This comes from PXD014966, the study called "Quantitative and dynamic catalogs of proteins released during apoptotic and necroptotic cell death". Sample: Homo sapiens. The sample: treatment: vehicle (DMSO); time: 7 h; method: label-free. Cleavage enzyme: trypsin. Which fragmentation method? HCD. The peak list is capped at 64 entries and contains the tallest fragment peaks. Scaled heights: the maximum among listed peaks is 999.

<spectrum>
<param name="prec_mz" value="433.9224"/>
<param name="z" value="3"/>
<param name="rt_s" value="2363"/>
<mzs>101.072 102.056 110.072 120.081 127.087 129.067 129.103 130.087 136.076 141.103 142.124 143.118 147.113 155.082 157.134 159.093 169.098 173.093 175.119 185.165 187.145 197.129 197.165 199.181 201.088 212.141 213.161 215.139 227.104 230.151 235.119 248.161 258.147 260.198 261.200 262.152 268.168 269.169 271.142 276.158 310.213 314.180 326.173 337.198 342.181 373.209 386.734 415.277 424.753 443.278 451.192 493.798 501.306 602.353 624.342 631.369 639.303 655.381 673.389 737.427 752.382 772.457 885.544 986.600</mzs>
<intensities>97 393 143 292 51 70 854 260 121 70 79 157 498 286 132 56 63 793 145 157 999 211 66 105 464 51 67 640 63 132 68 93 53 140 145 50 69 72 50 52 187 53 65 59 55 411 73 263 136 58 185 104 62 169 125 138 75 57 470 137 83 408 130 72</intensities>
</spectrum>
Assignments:
* 147.113 = y1 +K
* 276.158 = y2 +E
* 373.209 = y3 +P
* 501.306 = y4 +K
* 602.353 = y5 +T
* 673.389 = y6 +A
* 337.198 = y6++
* 772.457 = y7 +V
* 386.734 = y7++
* 885.544 = y8 +L
* 443.278 = y8++
* 986.600 = y9 +T
* 493.798 = y9++
* 201.088 = b2 +AE
* 129.103 = y1-H2O
* 130.087 = y1-NH3
* 258.147 = y2-H2O
* 655.381 = y6-H2O
* 173.093 = a2
* 102.056 = E immonium
Call: AEITLVATKPEK - high
Modifications: none
Chemical formula: C58H102N14O19
Calculated mass: 1298.7446 Da
Error: +0.6 ppm
Protein's organism: Homo sapiens
Observed mass: 1298.745 Da
Stretches of unproven order: A1-E2